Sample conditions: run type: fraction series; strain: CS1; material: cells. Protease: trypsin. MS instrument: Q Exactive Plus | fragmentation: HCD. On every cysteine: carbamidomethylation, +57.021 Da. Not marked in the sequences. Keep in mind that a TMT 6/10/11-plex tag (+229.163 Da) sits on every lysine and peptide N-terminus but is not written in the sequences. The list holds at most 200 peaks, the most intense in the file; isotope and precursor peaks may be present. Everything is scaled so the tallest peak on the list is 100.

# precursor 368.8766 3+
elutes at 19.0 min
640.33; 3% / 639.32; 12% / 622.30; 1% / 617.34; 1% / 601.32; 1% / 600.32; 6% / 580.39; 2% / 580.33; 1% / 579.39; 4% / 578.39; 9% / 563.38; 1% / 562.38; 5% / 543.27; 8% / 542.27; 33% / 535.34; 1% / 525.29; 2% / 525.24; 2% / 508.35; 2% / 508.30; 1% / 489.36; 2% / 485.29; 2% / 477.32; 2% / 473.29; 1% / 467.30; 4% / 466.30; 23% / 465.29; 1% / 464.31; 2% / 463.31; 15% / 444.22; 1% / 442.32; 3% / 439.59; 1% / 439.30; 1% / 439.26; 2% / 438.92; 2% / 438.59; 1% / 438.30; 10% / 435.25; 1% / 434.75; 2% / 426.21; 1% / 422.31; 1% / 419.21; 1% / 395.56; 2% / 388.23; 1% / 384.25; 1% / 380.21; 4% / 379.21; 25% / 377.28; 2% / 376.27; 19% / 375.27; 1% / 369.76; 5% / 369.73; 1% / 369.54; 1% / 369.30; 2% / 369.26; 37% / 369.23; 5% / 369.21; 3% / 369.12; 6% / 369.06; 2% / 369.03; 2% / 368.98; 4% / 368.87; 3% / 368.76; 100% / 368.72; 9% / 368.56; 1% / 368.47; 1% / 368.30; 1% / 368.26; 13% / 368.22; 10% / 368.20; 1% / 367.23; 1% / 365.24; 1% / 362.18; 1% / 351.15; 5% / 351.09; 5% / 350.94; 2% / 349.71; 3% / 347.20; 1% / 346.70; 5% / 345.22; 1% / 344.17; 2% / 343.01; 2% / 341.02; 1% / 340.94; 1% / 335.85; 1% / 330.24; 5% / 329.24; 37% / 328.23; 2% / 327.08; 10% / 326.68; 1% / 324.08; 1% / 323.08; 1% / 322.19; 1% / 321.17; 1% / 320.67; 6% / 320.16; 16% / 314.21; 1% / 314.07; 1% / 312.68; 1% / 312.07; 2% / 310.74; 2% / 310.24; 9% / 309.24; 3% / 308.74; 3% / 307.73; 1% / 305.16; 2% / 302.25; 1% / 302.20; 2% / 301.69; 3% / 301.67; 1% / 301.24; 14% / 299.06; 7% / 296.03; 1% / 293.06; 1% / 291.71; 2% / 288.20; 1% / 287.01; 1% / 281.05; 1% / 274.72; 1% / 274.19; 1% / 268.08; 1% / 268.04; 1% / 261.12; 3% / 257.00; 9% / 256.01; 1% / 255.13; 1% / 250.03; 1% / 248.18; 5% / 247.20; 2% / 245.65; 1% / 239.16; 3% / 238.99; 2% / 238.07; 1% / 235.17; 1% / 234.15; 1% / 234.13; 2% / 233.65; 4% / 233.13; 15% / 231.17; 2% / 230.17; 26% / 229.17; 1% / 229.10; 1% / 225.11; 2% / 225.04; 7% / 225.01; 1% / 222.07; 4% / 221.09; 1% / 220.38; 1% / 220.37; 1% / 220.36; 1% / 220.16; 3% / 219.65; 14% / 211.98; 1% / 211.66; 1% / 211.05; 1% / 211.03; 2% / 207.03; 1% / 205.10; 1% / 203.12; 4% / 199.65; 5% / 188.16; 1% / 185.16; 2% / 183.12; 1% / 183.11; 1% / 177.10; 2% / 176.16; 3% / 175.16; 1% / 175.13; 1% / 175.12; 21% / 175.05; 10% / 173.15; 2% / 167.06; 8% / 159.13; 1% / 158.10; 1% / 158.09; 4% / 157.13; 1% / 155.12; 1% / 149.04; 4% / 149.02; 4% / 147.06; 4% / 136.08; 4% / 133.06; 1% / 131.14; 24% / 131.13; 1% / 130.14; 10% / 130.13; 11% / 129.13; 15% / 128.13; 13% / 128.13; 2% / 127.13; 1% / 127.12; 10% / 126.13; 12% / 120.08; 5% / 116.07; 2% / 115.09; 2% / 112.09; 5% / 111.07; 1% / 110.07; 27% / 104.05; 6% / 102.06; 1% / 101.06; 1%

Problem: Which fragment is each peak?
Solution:
175.12 y1+
322.19 y2+
379.21 y3+
542.27 y4+
639.32 y5+
320.16 y5++
329.24 b1+
466.30 b2+
233.65 b2++
158.09 y1-NH3+
305.16 y2-NH3+
362.18 y3-NH3+
525.24 y4-NH3+
622.30 y5-NH3+
301.24 a1+
438.30 a2+
368.87 precursor+++
177.10 int. GF-CO
205.10 int. GF
221.09 int. YG
233.13 int. PY-CO
261.12 int. PY
110.07 imm H
112.09 imm R-NH3
120.08 imm F
136.08 imm Y
230.17 intact tag
126.13 reporter ion
127.12 reporter ion
127.13 reporter ion
128.13 reporter ion
128.13 reporter ion
129.13 reporter ion
130.13 reporter ion
130.14 reporter ion
131.13 reporter ion
131.14 reporter ion
111.07 imm H iso1
231.17 intact tag iso1
234.13 int. PY-CO iso1
234.15 b2++ iso1
320.67 y5++ iso1
321.17 y5++ iso2
330.24 b1+ iso1
380.21 y3+ iso1
467.30 b2+ iso1
543.27 y4+ iso1
640.33 y5+ iso1

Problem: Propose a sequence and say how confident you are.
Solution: VHPYGFR
Match probability: 95%

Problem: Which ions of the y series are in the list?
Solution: y1, y2, y3, y4 and y5.

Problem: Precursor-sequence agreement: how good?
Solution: m/z (calc) = 368.8766; error = +0.1 ppm.